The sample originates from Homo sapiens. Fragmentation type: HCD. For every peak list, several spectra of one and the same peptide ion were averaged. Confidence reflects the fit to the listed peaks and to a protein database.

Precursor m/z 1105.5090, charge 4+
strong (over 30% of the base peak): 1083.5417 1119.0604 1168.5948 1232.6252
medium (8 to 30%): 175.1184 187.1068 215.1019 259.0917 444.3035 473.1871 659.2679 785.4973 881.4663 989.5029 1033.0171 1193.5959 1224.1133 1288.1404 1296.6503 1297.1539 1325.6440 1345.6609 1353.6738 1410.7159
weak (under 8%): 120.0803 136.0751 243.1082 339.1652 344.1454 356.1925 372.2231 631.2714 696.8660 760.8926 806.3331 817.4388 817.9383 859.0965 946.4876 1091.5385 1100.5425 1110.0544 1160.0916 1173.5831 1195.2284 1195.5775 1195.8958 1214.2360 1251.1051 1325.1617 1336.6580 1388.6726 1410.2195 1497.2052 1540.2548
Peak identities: imm(F) = 120.0803 | imm(Y) = 136.0751 | y1 = 175.1184 | a2 = 187.1068 | b2 = 215.1019 | internal NQ = 243.1082 | internal EE = 259.0917 | b3 = 344.1454 | internal LNQ = 356.1925 | y3 = 444.3035 | b4 = 473.1871 | a5 = 631.2714 | b5 = 659.2679 | y11++ = 696.8660 | y12++ = 760.8926 | y6 = 785.4973 | b6 = 806.3331 | y13++ = 817.4388 | y13++ isotope = 817.9383 | y14++ = 881.4663 | y16++ = 989.5029 | y17++ = 1033.0171 | y18++ = 1083.5417 | y19-H2O++ = 1110.0544 | y19++ = 1119.0604 | y20-NH3++ = 1160.0916 | y20++ = 1168.5948 | y21-NH3++ = 1224.1133 | y21++ = 1232.6252 | y22-NH3++ = 1288.1404 | y22++ = 1296.6503 | y22++ isotope = 1297.1539 | y23++ = 1353.6738 | y24++ = 1410.2195 | y24++ isotope = 1410.7159
Top candidate: DVEEWFNM[+15.9949]QM[+15.9949]EELNQQVATSSEQLQNYQSDIIDLRR (prob. 99%)
Mods: oxidation on M8 and oxidation on M10 | Theoretical neutral mass: 4418.0067 Da | Bonds covered: 21 of 35 | Protein match: Keratin, type I cuticular Ha2 (KRT32, Q14532) | Location: 282-317 | Species: Homo sapiens | Order taken from the database: D1-V2, N7-E12, S21-E22, N26-D30, I31-D33, L34-R35